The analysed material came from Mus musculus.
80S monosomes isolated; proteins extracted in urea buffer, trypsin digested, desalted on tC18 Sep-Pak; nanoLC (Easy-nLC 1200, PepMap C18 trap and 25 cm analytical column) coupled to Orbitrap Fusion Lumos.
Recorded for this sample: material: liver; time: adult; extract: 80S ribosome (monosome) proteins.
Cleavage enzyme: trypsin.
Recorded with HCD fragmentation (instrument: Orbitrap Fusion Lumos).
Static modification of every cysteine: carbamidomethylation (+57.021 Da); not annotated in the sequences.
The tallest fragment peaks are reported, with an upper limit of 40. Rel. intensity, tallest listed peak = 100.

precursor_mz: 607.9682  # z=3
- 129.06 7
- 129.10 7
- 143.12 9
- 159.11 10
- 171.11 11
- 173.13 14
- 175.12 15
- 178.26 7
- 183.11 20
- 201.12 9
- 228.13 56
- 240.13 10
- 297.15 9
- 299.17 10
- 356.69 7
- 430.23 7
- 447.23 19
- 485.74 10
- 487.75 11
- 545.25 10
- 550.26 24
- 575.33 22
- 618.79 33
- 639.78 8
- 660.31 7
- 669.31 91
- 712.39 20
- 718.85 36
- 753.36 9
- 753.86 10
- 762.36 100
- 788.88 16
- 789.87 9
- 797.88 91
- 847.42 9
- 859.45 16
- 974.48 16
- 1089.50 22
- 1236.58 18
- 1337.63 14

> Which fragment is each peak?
{"175.12": "y1 +R", "447.23": "y4 +NSA", "575.33": "y5 +K", "712.39": "y6 +H", "356.69": "y6^2", "859.45": "y7 +F", "430.23": "y7^2", "974.48": "y8 +D", "487.75": "y8^2", "1089.50": "y9 +D", "545.25": "y9^2", "1236.58": "y10 +F", "618.79": "y10^2", "1337.63": "y11 +T", "669.31": "y11^2", "718.85": "y12^2 +V", "762.36": "y13^2 +S", "797.88": "y14^2 +A", "847.42": "y15^2 +V", "129.06": "b2 +GA", "228.13": "b3 +V", "299.17": "b4 +A", "788.88": "b15^2", "660.31": "y11-H2O^2", "753.36": "y13-H2O^2", "753.86": "y13-NH3^2", "143.12": "int(AV-CO)", "171.11": "int(AV)", "173.13": "int(VT-CO)", "183.11": "int(VT-H2O)", "201.12": "int(VT)"}

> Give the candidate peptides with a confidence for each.
GAVASVTFDDFHKNSAR, 99%